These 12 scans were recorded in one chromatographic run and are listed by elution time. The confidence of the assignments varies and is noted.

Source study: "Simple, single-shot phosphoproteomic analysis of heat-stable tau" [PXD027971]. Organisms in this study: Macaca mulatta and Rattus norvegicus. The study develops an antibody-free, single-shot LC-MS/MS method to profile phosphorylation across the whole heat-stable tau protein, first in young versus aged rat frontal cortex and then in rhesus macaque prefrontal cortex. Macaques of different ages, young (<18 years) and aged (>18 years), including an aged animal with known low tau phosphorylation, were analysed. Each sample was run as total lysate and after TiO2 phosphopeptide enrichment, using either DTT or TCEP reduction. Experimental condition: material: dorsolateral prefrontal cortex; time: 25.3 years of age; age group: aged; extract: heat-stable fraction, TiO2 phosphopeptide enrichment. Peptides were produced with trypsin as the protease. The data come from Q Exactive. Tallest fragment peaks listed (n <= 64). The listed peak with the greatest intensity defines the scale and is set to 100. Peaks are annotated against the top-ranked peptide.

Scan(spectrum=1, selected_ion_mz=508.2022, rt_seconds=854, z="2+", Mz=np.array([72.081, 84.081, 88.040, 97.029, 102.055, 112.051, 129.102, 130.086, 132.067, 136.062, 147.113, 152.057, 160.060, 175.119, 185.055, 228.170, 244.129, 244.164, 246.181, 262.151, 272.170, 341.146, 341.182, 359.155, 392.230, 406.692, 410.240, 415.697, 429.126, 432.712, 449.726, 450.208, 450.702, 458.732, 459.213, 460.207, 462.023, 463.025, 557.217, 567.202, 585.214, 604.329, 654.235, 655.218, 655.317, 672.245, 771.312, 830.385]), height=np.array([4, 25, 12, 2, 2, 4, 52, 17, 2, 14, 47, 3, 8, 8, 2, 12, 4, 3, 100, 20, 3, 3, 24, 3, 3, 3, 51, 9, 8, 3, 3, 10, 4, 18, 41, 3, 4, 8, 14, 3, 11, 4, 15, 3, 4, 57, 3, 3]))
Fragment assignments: no assignments
Proposed sequence: no confident match

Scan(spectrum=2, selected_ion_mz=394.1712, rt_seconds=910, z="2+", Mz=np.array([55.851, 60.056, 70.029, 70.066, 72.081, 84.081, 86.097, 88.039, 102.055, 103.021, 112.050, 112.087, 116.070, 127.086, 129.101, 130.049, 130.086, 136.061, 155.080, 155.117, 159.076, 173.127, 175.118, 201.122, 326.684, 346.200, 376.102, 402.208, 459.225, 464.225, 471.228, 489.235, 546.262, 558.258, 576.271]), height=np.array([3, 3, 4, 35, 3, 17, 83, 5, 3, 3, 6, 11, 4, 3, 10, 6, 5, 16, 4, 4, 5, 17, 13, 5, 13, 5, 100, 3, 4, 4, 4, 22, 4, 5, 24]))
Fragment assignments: no assignments
Proposed sequence: not identified

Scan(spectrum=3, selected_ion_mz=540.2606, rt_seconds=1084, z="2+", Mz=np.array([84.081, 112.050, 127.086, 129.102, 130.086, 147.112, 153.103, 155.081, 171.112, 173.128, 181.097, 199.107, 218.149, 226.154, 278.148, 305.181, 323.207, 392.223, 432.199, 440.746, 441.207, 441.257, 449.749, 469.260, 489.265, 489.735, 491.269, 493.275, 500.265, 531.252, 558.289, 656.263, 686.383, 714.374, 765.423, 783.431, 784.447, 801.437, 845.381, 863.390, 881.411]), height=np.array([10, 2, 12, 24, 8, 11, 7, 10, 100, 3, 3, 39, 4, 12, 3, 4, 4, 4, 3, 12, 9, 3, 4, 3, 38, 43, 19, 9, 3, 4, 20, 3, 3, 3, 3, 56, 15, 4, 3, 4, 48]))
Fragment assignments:
  147.11 y_1
  218.15 y_2
  305.18 y_3
  489.27 y_5
  656.26 y_6
  881.41 y_8
  441.21 y_8++
  489.74 y_9++
  199.11 b_2
  129.10 y_1-H2O
  130.09 y_1-NH3
  558.29 y_6-H3PO4
  686.38 y_7-H3PO4
  783.43 y_8-H3PO4
  392.22 y_8-H3PO4++
  432.20 y_8-H2O++
  440.75 y_9-H3PO4++
  181.10 b_2-H2O
  278.15 b_3-H2O
  493.28 b_5-H3PO4
  171.11 a_2
  491.27 parent-H3PO4++
  531.25 parent-H2O++
  226.15 internal-PK
  323.21 internal-PPK
  84.08 Imm-K-NH3
Proposed sequence: TPPKS(ph)PSSAK (0.95)

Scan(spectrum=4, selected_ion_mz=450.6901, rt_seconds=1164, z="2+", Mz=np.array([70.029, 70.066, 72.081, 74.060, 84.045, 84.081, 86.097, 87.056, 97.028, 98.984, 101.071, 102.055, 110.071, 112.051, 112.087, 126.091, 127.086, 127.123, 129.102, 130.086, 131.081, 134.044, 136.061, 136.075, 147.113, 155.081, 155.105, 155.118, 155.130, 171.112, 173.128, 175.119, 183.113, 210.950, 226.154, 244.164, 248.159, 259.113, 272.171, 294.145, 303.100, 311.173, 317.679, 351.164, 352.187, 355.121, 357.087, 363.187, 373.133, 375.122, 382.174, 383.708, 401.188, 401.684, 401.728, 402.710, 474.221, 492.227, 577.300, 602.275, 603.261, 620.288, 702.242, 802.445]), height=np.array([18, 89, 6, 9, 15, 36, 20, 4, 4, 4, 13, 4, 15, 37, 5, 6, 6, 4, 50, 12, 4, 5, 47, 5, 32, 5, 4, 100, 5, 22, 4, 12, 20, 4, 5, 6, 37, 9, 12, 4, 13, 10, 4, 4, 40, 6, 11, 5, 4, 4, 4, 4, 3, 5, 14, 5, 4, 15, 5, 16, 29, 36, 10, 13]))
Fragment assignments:
  147.11 y_1
  248.16 y_2
  363.19 y_3
  492.23 y_4
  620.29 y_5
  129.10 y_1-H2O
  130.09 y_1-NH3
  474.22 y_4-H2O
  602.28 y_5-H2O
  603.26 y_5-NH3
  183.11 b_2-H3PO4
  311.17 b_3-H3PO4
  355.12 internal-QED-H2O
  373.13 internal-QED
  74.06 Imm-T
  84.05 Imm-E-H2O
  84.08 Imm-K-NH3
  86.10 Imm-L/I
  101.07 Imm-Q
  102.06 Imm-E
Proposed sequence: S(ph)IQEDTK (0.95)

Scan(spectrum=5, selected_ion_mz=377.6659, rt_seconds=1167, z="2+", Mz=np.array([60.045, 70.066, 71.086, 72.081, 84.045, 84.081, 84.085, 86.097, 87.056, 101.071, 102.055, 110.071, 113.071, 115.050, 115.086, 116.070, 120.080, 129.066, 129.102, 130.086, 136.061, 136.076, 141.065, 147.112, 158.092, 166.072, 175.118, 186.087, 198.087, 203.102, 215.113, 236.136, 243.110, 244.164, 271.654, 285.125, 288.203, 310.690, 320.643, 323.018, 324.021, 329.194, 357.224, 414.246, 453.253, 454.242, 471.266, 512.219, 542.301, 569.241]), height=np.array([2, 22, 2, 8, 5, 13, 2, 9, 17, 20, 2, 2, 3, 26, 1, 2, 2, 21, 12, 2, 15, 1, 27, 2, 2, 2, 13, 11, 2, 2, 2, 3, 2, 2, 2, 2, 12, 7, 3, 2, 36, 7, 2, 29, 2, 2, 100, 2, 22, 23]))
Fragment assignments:
  175.12 y_1
  288.20 y_2
  512.22 y_4
  569.24 y_5
  285.13 y_5++
  320.64 y_6++
  115.05 b_2
  186.09 b_3
  243.11 b_4
  357.22 y_3-H3PO4
  414.25 y_4-H3PO4
  471.27 y_5-H3PO4
  236.14 y_5-H3PO4++
  542.30 y_6-H3PO4
  271.65 y_6-H3PO4++
  87.06 a_2
  158.09 a_3
  215.11 a_4
  101.07 internal-GA-CO
  129.07 internal-GA
  86.10 Imm-L/I
Proposed sequence: GGAGGS(ph)LR (0.90)

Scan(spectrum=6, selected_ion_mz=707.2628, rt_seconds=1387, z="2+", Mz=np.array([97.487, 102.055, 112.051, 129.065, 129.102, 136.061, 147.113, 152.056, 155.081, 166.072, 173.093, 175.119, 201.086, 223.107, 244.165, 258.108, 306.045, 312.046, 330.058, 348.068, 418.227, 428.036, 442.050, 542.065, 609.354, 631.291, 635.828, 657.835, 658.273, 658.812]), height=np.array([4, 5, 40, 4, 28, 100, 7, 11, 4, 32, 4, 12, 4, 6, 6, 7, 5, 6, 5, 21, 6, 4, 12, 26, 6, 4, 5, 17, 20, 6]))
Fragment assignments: no assignments
Proposed sequence: none found

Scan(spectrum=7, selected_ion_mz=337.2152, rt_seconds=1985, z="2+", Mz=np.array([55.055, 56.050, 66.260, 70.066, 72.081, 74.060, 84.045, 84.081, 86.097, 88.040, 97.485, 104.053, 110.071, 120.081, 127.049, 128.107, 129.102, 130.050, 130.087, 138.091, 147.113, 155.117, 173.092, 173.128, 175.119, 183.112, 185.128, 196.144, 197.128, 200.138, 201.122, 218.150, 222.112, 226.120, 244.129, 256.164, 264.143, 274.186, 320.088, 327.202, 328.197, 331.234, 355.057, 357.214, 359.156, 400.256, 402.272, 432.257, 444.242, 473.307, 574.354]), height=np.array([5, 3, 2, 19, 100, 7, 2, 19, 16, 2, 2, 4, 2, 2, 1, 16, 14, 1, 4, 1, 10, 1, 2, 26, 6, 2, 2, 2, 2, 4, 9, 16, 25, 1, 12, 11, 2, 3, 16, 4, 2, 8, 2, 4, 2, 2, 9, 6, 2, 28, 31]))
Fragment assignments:
  147.11 y_1
  218.15 y_2
  331.23 y_3
  402.27 y_4
  473.31 y_5
  201.12 b_2
  129.10 y_1-H2O
  130.09 y_1-NH3
  200.14 y_2-H2O
  183.11 b_2-H2O
  173.13 a_2
  256.16 internal-LAA
  327.20 internal-AALA
  84.08 Imm-K-NH3
  86.10 Imm-L/I
Proposed sequence: SLAALAK (0.85); or ATAVLAK (0.05)
Different peptides fit this precursor.

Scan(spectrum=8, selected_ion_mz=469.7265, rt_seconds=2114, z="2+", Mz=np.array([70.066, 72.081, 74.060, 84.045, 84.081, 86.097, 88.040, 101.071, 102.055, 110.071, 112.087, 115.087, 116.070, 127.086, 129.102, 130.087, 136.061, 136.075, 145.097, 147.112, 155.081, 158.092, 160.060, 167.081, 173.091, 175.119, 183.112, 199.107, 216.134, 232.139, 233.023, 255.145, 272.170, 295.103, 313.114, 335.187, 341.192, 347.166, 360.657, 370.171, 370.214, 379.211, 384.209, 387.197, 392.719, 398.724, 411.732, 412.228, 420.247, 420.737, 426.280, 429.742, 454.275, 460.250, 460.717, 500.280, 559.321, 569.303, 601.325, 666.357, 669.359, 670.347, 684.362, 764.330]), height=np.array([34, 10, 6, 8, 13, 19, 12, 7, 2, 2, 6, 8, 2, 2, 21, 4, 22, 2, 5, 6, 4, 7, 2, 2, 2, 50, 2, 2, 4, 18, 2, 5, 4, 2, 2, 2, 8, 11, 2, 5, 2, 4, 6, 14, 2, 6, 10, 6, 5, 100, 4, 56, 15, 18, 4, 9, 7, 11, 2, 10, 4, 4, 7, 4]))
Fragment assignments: no assignments
Proposed sequence: no reliable match

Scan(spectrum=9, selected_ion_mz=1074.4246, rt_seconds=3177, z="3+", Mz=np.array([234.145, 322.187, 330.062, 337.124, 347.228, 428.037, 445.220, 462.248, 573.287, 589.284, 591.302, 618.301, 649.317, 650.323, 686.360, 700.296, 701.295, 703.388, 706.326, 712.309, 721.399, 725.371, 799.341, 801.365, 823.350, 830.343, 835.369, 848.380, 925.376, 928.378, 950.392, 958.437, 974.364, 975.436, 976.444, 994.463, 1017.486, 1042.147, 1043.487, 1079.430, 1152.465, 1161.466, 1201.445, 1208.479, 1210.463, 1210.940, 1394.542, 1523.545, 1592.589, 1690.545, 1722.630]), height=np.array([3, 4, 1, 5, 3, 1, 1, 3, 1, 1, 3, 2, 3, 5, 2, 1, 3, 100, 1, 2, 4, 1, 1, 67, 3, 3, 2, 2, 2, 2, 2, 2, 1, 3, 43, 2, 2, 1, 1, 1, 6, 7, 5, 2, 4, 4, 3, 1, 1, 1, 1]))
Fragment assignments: no assignments
Proposed sequence: unknown

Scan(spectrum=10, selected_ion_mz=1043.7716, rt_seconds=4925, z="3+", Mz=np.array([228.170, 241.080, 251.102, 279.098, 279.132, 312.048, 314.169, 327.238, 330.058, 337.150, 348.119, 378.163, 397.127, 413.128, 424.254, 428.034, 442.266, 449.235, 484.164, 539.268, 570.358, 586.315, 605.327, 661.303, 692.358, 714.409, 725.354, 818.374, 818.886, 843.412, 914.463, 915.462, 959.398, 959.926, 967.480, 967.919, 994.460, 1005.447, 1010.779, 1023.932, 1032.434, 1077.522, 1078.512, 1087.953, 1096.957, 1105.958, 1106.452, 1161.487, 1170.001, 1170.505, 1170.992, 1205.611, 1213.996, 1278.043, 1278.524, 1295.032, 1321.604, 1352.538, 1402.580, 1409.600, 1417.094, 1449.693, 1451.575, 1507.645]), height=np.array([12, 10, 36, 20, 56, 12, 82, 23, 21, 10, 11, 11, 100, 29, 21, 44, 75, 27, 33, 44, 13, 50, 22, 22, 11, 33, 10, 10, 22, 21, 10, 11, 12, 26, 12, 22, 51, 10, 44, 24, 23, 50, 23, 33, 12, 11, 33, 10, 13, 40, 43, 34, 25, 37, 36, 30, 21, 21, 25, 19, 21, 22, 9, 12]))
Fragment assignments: no assignments
Proposed sequence: no confident match

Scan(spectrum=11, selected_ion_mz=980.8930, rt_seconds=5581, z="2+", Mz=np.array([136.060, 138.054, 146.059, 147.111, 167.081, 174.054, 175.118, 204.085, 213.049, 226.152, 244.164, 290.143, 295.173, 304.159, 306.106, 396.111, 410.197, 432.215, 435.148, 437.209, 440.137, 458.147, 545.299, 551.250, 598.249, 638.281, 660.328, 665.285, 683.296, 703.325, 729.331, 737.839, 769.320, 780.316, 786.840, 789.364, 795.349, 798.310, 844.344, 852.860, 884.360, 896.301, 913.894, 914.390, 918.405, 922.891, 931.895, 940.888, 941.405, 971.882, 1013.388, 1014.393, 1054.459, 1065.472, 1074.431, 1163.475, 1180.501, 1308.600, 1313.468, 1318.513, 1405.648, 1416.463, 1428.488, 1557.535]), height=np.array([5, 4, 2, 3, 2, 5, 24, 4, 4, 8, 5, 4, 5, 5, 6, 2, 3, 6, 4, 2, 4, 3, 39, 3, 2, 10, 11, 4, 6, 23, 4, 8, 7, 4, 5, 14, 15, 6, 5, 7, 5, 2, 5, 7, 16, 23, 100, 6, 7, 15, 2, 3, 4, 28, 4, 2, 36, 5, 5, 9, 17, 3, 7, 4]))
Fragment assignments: no assignments
Proposed sequence: unidentified

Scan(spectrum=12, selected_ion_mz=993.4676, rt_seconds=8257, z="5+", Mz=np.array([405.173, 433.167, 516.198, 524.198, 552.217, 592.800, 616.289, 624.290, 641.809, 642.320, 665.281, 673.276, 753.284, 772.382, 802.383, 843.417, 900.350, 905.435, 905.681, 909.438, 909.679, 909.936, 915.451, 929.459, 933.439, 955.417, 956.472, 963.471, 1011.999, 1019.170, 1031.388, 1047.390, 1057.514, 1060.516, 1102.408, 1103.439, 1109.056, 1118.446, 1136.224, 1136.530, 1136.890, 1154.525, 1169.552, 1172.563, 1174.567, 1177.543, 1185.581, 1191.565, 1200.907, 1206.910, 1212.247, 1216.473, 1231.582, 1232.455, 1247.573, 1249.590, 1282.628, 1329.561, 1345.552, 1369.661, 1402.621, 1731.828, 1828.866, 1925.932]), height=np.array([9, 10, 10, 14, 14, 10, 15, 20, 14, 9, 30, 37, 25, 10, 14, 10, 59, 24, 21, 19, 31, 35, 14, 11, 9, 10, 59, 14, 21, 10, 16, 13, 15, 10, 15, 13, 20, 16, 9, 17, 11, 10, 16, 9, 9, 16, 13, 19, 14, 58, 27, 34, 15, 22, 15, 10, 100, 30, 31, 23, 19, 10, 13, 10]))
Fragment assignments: no assignments
Proposed sequence: unidentified